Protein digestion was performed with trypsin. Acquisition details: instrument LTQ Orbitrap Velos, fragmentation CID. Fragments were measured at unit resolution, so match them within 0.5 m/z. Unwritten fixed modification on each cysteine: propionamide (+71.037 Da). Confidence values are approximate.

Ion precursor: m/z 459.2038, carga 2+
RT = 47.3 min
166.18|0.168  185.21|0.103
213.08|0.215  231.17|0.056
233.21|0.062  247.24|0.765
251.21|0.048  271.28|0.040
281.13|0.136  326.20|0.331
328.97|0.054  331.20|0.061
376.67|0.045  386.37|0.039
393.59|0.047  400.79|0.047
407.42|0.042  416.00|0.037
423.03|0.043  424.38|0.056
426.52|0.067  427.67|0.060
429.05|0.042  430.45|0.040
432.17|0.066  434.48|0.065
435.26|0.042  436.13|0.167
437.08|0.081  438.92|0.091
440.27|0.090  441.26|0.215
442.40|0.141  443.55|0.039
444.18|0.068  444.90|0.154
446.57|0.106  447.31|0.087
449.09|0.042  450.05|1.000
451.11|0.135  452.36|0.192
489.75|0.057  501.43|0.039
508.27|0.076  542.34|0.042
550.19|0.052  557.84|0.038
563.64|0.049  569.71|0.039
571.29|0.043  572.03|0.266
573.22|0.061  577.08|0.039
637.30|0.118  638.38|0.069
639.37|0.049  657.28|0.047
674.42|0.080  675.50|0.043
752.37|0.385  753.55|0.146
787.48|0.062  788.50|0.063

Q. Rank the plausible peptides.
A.
  VHVGDEDF	probable, 90%

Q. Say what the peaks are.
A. 166.18 (y1), 281.13 (y2), 508.27 (b5), 637.30 (b6), 752.37 (b7), 450.05 (prec-H2O++), 753.55 (b7 iso1)

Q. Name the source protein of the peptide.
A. Cystatin-B (CSTB, P04080), residues 57 to 64.

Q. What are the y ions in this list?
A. y1 and y2.

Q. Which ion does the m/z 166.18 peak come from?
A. Assignment for m/z 166.18: y1, i.e. the last residue (F), charge 1+.